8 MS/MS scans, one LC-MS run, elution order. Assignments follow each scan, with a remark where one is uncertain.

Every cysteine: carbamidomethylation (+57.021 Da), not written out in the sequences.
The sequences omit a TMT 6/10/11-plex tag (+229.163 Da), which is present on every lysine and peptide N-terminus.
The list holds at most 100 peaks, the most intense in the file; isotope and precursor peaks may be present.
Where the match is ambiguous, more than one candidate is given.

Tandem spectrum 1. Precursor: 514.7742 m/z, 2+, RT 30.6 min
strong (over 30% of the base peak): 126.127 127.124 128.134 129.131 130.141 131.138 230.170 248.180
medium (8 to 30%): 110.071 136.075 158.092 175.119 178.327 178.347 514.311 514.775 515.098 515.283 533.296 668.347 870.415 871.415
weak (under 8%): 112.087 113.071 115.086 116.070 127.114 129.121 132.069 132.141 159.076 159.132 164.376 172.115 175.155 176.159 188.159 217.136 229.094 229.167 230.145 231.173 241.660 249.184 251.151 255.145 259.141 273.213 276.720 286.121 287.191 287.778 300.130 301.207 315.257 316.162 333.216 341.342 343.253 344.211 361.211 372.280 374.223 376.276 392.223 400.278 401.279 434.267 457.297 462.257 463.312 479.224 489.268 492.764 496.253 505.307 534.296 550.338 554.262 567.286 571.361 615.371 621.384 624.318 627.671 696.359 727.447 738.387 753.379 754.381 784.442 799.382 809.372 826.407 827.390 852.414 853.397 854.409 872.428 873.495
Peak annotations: y1 +R 175.119, y4 +YGT 496.253, y5 +A 567.286, b1 +M 361.211, b2 +T 462.257, b3 +A 533.296, b4 +Y 696.359, b5 +G 753.379, y1-NH3 158.092, y2-NH3 259.141, y3-NH3 316.162, y4-NH3 479.224, a1 333.216, a2 434.267, a3 505.307, precursor++ 514.775, Imm-R-NH3 112.087, Imm-Y 136.075, cleaved tag 230.170, tag reporter 126.127, tag reporter 127.124, tag reporter 128.134, tag reporter 129.131, tag reporter 130.141, tag reporter 131.138, tag reporter iso1 132.141, cleaved tag iso1 231.173, b3 iso1 534.296, b5 iso1 754.381
Top hit: MTAYGTR (prob. 0.99)
PTMs: only the fixed ones | Theoretical neutral mass: 1027.5324 Da | Bonds covered: 6 of 6 | Termini: one end was not made by the enzyme

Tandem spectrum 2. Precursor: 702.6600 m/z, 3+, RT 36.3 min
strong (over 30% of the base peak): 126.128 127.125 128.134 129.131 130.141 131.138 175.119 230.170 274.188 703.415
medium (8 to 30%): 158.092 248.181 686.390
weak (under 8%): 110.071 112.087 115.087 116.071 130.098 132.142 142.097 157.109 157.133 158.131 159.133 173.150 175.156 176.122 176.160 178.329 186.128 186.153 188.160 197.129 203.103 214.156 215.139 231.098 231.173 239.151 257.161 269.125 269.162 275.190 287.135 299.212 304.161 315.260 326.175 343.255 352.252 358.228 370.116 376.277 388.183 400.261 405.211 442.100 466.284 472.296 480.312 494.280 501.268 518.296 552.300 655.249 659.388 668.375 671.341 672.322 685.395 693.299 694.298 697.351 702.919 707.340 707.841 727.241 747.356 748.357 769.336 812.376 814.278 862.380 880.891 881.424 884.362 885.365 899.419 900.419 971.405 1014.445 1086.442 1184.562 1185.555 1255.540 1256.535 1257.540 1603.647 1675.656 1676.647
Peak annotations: y1 +R 175.119, y2 +V 274.188, y6 693.299, b1 +I 343.255, b2 +E 472.296, b4 +CD(na) 769.336, b5 +D 884.362, b8++ +KGD 707.340, y1-H2O 157.109, y1-NH3 158.092, y2-NH3 257.161, a1 315.260, Imm-R-NH3 112.087, cleaved tag 230.170, tag reporter 126.128, tag reporter 127.125, tag reporter 128.134, tag reporter 129.131, tag reporter 130.141, tag reporter 131.138, tag reporter iso1 132.142, y1 iso1 176.122, cleaved tag iso1 231.173, y2 iso1 275.190, y6 iso1 694.298, b8++ iso1 707.841, b5 iso1 885.365
Top hit: IECDDKGDGSCDVR with a sodium ion in place of a proton (+21.982 Da); the site is not settled (prob. 0.90)

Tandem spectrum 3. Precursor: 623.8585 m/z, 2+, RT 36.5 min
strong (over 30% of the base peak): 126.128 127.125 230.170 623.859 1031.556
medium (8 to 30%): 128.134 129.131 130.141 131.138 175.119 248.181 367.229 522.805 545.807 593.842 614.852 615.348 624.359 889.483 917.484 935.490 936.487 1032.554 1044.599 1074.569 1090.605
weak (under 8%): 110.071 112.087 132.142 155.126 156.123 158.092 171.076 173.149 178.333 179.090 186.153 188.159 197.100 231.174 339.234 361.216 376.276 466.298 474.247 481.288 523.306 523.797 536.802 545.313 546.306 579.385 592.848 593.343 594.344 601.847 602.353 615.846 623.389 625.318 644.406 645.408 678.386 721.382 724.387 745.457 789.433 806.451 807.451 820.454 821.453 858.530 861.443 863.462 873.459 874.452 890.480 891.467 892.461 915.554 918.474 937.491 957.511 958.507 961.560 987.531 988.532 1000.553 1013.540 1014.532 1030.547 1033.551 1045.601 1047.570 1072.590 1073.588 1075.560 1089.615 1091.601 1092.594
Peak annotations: y1 +R 175.119, b1 +H 367.229, b2 +V 466.298, b3 +L 579.385, b8 1072.590, b8++ 536.802, y1-NH3 158.092, y8-NH3 863.462, a1 339.234, a8 1044.599, precursor-H2O++ 614.852, precursor-NH3++ 615.348, precursor++ 623.859, Imm-H 110.071, Imm-R-NH3 112.087, cleaved tag 230.170, tag reporter 126.128, tag reporter 127.125, tag reporter 128.134, tag reporter 129.131, tag reporter 130.141, tag reporter 131.138, tag reporter iso1 132.142, cleaved tag iso1 231.174, precursor-NH3++ iso1 615.846, precursor++ iso1 624.359, a8 iso1 1045.601, b8 iso1 1073.588
Top hit: HVLATLGER + a sodium ion in place of a proton (+21.982 Da) (site open) (prob. 0.90)

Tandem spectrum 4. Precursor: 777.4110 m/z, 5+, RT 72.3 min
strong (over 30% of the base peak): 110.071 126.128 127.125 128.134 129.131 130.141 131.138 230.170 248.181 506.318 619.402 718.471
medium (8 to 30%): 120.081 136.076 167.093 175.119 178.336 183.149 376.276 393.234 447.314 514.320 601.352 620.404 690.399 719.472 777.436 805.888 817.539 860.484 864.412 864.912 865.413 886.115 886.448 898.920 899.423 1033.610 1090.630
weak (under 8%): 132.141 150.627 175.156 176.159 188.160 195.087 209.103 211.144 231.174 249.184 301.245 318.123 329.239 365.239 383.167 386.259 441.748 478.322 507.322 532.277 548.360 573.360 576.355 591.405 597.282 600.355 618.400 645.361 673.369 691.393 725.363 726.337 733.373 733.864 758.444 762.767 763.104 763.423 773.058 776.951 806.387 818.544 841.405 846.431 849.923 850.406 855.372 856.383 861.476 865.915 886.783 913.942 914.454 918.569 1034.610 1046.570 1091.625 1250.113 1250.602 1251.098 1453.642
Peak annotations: none made
Top hit: unknown

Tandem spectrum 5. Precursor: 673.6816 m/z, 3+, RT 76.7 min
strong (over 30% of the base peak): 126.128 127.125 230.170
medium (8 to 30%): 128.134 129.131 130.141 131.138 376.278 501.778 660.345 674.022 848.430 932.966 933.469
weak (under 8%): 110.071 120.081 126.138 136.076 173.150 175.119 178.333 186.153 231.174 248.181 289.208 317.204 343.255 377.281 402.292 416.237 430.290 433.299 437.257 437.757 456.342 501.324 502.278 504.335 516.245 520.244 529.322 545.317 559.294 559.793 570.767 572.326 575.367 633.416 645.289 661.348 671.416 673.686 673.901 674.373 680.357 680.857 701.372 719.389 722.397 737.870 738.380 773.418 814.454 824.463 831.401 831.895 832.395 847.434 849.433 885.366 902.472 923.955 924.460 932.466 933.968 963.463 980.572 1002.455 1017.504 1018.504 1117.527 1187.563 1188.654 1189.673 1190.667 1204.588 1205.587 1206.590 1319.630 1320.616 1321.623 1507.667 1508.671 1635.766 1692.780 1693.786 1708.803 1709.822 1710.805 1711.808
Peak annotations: y1 +K 376.278, y2 +Q 504.335, y3 +A 575.367, y6 +ELY 980.572, y7++ +D(na) 559.294, y9++ +LE 680.357, y10++ +D 737.870, b1 +S 317.204, b2 +I 430.290, b3 +D 545.317, b4 +D 660.345, b5 +L 773.418, b6 +E 902.472, a1 289.208, a2 402.292, precursor+++ 673.686, Imm-Y 136.076, cleaved tag 230.170, tag reporter 126.128, tag reporter 127.125, tag reporter 128.134, tag reporter 129.131, tag reporter 130.141, tag reporter 131.138, cleaved tag iso1 231.174, y1 iso1 377.281, y7++ iso1 559.793, b4 iso1 661.348, precursor+++ iso1 674.022, y9++ iso1 680.857
Top hit: SIDDLEDELYAQK plus a sodium ion in place of a proton (+21.982 Da), site not determined (prob. 0.90)

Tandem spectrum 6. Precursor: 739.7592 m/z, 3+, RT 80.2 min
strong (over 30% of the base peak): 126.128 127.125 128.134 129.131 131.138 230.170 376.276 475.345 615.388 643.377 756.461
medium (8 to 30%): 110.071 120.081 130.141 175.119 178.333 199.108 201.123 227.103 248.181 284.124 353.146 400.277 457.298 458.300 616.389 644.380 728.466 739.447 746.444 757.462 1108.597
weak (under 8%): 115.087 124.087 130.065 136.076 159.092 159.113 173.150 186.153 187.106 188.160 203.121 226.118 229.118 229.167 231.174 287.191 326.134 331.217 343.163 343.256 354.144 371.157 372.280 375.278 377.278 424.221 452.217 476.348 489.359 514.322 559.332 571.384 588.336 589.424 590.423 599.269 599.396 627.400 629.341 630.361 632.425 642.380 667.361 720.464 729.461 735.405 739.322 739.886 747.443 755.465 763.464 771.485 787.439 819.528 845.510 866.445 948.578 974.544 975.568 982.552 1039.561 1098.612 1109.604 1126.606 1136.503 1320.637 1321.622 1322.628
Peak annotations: y1 +K 376.276, y2 +V 475.345, b1 +G 287.191, b2 +I 400.277, b3 +G 457.298, b4 +W 643.377, b5 +L 756.461, b7 +PE 982.552, b9 +GS 1126.606, b9-H2O 1108.597, a2 372.280, a5 728.466, a9 1098.612, int PEG 284.124, int PEGS 371.157, int PEGSVE 599.269, Imm-W 159.092, cleaved tag 230.170, tag reporter 126.128, tag reporter 127.125, tag reporter 128.134, tag reporter 129.131, tag reporter 130.141, tag reporter 131.138, cleaved tag iso1 231.174, y1 iso1 377.278, b3 iso1 458.300, y2 iso1 476.348, b4 iso1 644.380, b5 iso1 757.462, b9-H2O iso1 1109.604
Top hit: GIGWLPEGSVEVMRVK isolated at M+2 (prob. 0.90)
PTMs: only the fixed ones | Theoretical neutral mass: 2214.2600 Da | Bonds covered: 9 of 15

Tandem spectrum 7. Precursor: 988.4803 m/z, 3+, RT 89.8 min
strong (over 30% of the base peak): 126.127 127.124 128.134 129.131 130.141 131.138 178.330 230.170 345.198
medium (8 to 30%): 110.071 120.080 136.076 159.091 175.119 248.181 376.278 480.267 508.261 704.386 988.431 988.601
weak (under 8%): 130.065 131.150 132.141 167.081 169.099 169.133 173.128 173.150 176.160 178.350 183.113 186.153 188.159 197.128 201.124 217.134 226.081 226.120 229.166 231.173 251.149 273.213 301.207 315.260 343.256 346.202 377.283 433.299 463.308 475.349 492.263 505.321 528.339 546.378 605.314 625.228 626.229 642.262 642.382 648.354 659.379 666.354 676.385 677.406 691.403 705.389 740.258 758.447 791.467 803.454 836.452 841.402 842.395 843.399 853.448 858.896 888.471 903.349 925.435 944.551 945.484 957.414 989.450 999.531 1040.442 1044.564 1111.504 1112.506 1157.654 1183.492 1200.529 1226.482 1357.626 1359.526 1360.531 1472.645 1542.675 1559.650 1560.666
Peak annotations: y1 +K 376.278, y2 +S 463.308, y5 +AAW 791.467, y9 1357.626, y10 +D 1472.645, y12++ +PF 858.896, b1 +D 345.198, b2 +Y 508.261, b3 +P 605.314, b4 +V 704.386, b5 +V 803.454, a2 480.267, a4 676.385, Imm-F 120.080, Imm-Y 136.076, Imm-W 159.091, cleaved tag 230.170, tag reporter 126.127, tag reporter 127.124, tag reporter 128.134, tag reporter 129.131, tag reporter 130.141, tag reporter 131.138, tag reporter 131.150, tag reporter iso1 132.141, cleaved tag iso1 231.173, b1 iso1 346.202, y1 iso1 377.283, b4 iso1 705.389
Top hit: DYPVVSIEDPFDQDDWAAWSK and a sodium ion in place of a proton (+21.982 Da), position not fixed by the fragments (prob. 0.90)

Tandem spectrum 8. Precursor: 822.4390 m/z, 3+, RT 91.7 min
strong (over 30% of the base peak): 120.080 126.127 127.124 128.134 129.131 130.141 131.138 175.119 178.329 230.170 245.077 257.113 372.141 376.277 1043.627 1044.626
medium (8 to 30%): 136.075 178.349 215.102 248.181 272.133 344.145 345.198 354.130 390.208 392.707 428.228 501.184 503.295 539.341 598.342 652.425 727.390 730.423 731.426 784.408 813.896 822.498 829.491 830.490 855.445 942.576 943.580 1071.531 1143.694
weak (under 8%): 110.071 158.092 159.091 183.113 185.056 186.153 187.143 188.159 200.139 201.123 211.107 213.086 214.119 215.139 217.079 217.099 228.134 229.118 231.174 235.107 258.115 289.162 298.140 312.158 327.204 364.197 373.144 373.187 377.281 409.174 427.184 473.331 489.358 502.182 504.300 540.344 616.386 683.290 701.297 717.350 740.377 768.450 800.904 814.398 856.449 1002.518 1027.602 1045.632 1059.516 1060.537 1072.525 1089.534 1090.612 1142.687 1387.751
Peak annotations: y1 +K 376.277, y2 +Y 539.341, y3 +L 652.425, y6 +DFL 1027.602, b1 +N(deam) 345.198, b4 +GPV 598.342, b5 +E 727.390, b6 +G 784.408, b7 +A 855.445, b8 +F 1002.518, b9-H2O 1071.531, Imm-F 120.080, Imm-Y 136.075, cleaved tag 230.170, tag reporter 126.127, tag reporter 127.124, tag reporter 128.134, tag reporter 129.131, tag reporter 130.141, tag reporter 131.138, cleaved tag iso1 231.174, y1 iso1 377.281, y2 iso1 540.344, b7 iso1 856.449
Top hit: N(deam)GPVEGAFSVYSDFLLYK (prob. 0.99)
PTMs: deamidation on N1 | Theoretical neutral mass: 2464.2932 Da | Bonds covered: 10 of 17

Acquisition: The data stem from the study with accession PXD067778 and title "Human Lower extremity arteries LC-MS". Material from Homo sapiens was analysed. Proteolysis: trypsin. The peptide ions were fragmented by HCD; the mass spectrometer was TripleTOF 5600.